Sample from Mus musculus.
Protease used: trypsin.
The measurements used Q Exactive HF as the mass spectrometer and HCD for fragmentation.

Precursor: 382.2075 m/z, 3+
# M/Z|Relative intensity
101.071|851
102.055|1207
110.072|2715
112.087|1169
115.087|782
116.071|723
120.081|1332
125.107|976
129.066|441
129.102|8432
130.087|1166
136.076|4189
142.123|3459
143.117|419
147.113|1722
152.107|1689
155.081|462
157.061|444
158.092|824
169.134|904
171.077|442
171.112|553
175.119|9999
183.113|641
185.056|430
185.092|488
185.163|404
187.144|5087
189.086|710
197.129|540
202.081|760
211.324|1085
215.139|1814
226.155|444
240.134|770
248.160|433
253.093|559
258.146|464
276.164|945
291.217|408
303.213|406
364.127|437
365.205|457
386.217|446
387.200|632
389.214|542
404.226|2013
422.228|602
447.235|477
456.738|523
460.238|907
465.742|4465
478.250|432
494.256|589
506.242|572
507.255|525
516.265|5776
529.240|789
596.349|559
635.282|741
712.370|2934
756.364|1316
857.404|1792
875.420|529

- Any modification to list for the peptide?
  Modifications to report: none.

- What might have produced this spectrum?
  LTSNPSRVDR
ID confidence: 99%

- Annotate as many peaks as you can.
  R-NH3 immonium: 112.087
y1-NH3: 158.092
y1: 175.119
a2: 187.144
b2-H2O: 197.129
b2: 215.139
y6 2+: 365.205
y3: 389.214
y7 2+: 422.228
y8-H2O 2+: 456.738
y8 2+: 465.742
y9-H2O 2+: 507.255
y9 2+: 516.265
y6-NH3: 712.370

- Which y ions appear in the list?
  y1, y3, y6, y7, y8 and y9.

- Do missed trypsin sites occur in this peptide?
  The count is 1, after R7.

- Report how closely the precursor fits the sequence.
  Theoretical m/z = 382.2072, thus error = +0.9 ppm.